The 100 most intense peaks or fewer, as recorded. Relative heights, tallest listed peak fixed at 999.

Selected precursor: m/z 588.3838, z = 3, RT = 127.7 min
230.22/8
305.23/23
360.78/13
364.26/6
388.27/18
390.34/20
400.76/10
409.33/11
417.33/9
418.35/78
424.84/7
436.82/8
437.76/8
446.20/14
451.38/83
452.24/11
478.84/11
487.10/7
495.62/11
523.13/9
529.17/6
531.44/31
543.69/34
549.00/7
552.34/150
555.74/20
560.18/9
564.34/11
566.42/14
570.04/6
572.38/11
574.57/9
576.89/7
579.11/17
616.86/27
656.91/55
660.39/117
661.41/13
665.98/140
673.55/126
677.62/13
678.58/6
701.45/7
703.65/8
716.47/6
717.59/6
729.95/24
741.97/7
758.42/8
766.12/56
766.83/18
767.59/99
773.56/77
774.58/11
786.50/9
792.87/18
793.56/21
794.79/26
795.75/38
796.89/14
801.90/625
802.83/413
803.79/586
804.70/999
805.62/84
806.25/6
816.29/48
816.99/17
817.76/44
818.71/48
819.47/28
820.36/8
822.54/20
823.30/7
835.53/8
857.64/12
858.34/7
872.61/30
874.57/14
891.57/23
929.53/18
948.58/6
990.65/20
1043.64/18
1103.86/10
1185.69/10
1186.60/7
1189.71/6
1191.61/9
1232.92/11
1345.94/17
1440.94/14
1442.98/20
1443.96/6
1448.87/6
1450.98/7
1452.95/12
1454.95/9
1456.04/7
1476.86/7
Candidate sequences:
  [+304.2071]-ILEIVGNIRK[+304.2071] | 0.99
Mods: a TMTpro tag on the N-terminus and a TMTpro tag on K10
Bonds covered: 6 of 9
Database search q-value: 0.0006
Protein: Coiled-coil domain-containing protein 22 (CCDC22, O60826)
Species: Homo sapiens
Peaks accounted for: y7 2+ = 552.34 | y9 2+ = 673.55 | b3 = 660.39 | y1 = 451.38 | b1 = 418.35 | b4 = 773.56 | b9 2+ = 656.91 | b2 = 531.44 | b5 = 872.61 | y8 2+ = 616.86 | y5 = 891.57 | b3 M+1 = 661.41 | b4 M+1 = 774.58 | y1 M+1 = 452.24

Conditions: The specimen is from Homo sapiens. Experimental condition: strain: HEK293T; material: cell lysate, soluble fraction after heating; treatment: thermal gradient 42-62 °C (PISA); fraction: 2. Digest: trypsin. Mass spectrometer Orbitrap Eclipse, fragmentation CID. Fragments were measured at unit resolution, so match them within 0.5 m/z.